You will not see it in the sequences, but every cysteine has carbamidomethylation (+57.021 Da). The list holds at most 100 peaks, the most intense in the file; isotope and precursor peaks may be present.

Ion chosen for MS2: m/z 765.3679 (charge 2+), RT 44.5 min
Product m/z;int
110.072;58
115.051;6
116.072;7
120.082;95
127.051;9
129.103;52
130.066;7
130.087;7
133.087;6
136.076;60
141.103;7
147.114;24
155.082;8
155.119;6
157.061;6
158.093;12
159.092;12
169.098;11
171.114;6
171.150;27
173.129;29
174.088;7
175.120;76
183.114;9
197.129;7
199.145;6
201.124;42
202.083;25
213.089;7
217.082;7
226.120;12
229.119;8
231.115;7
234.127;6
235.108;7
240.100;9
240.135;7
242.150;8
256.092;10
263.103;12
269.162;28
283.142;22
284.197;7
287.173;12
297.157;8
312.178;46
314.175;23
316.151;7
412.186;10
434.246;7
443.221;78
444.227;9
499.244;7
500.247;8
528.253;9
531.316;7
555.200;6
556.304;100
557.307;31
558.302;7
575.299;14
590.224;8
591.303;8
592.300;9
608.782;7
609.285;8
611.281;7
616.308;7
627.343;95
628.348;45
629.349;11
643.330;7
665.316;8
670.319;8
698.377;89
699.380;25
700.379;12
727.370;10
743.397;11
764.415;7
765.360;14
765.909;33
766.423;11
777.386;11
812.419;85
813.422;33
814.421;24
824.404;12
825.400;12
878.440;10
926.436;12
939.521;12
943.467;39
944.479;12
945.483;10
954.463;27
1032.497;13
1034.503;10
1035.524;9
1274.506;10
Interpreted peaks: {"175.120": "y1+ +R", "312.178": "y2+ +H", "443.221": "y3+ +M", "556.304": "y4+ +L", "627.343": "y5+ +A", "698.377": "y6+ +A", "812.419": "y7+ +N", "943.467": "y8+ +M", "608.782": "y11++ +GSE", "665.316": "y12++ +L", "314.175": "b3+ +(+42.01)-TGL", "158.093": "y1-NH3+", "926.436": "y8-NH3+", "528.253": "y9-NH3++", "116.072": "a1+", "171.114": "internal-GL", "217.082": "internal-SE", "110.072": "H immonium", "444.227": "y3+ isotope", "557.307": "y4+ isotope", "609.285": "y11++ isotope", "628.348": "y5+ isotope", "629.349": "y5+ 2nd isotope", "699.380": "y6+ isotope", "700.379": "y6+ 2nd isotope", "813.422": "y7+ isotope", "814.421": "y7+ 2nd isotope", "944.479": "y8+ isotope", "945.483": "y8+ 2nd isotope"}
Best candidate: (+42.01)-TGLGSEMNAALMHR
Chance of being right: 99%
PTMs: acetylation on the N-terminus
Calculated monoisotopic mass: 1528.7126 Da
Cleavages seen: 10 of 13
Organism: Homo sapiens
Residues the ladder does not order: T1-G2, G4-E6

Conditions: Species: Homo sapiens. MS2 fragmentation method: HCD.